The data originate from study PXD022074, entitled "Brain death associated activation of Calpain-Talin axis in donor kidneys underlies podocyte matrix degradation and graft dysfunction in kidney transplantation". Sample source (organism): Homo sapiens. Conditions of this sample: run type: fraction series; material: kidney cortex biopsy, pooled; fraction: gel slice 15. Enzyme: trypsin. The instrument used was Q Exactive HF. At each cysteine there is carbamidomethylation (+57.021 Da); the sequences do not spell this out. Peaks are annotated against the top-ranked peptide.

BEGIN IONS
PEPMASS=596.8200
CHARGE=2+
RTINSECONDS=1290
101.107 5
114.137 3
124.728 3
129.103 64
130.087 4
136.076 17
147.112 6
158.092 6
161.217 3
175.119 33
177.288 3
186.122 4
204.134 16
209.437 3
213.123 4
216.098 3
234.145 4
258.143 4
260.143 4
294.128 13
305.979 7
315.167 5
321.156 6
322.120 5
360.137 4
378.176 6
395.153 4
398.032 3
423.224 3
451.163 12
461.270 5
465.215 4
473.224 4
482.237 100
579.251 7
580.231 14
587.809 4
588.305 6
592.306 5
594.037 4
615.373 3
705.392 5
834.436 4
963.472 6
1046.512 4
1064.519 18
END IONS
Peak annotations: {"y1 +K": 147.112, "y2 +G": 204.134, "y4 +KE": 461.270, "y5 +M": 592.306, "y6 +I": 705.392, "y7 +E": 834.436, "y8 +E": 963.472, "y8(2+)": 482.237, "y9 +T": 1064.519, "b9": 1046.512, "y1-H2O": 129.103, "y1-NH3": 130.087, "y2-H2O": 186.122, "y3-H2O": 315.167, "b2-NH3": 213.123, "a1": 101.107, "precursor-H2O(2+)": 587.809, "precursor-NH3(2+)": 588.305, "int(KE)": 258.143, "int(MK)": 260.143, "int(TEE)": 360.137, "int(TEEI)": 473.224}
Rank 1: KTEEIMKEGK
Probability correct: 90%
Mods: none; Theoretical neutral mass: 1191.6169 Da; Error: +7.1 ppm; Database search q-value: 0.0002; Protein match: Acyl-coenzyme A diphosphatase NUDT19 (NUDT19, A8MXV4); Location: 328-337; Taxon: Homo sapiens; Neutral mass: 1191.625 Da